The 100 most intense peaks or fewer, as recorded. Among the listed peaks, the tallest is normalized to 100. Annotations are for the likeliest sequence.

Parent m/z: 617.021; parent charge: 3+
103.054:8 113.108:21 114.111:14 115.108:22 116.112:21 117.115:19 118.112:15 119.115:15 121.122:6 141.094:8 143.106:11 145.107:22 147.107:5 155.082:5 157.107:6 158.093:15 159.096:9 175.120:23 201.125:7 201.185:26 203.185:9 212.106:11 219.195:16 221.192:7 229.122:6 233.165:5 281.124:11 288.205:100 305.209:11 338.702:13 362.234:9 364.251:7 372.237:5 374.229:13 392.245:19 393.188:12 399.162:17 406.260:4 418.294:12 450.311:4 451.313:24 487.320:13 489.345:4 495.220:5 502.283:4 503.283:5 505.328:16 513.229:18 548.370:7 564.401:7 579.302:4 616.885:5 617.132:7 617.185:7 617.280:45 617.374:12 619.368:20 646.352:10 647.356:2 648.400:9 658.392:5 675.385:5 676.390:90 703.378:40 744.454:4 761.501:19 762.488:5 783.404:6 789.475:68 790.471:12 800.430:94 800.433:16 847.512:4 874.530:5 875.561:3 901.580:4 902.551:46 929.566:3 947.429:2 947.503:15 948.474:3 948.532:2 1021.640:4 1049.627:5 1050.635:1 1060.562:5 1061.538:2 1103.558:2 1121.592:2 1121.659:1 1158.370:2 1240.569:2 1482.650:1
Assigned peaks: 175.120: y1 +R, 288.205: y2 +L, 646.352: y6, 703.378: y7 +G, 800.430: y8 +P, 947.503: y9 +F, 1060.562: y10 +L, 392.245: b1 +(+304.21)-S, 505.328: b2 +I, 619.368: b3 +N, 676.390: b4 +G, 789.475: b5 +I, 902.551: b6 +L, 1049.627: b7 +F, 157.107: y1-H2O, 158.093: y1-NH3, 783.404: y8-NH3, 487.320: b2-H2O, 658.392: b4-H2O, 364.251: a1, 648.400: a4, 1021.640: a7, 155.082: int(PG), 513.229: int(PGGSVD), 113.108: reporter ion, 114.111: reporter ion, 115.108: reporter ion, 116.112: reporter ion, 117.115: reporter ion, 118.112: reporter ion, 119.115: reporter ion, 121.122: reporter ion, 647.356: y6 isotope, 1050.635: b7 isotope
Putative peptide: (+304.21)-SINGILFPGGSVDLR - confident
Chemical formula: C76[13C]7H137N22[15N]O24
Calculated mass: 1848.0412 Da
Intensity explained: 61%
Bonds covered: 11 of 14
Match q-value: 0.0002
Source protein: Gamma-glutamyl hydrolase (GGH, Q92820)

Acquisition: Biological source: Homo sapiens. Experimental condition: strain: Calu-3; material: cells. Peptides were produced with trypsin as the protease. Mass spectrometer: TripleTOF 5600.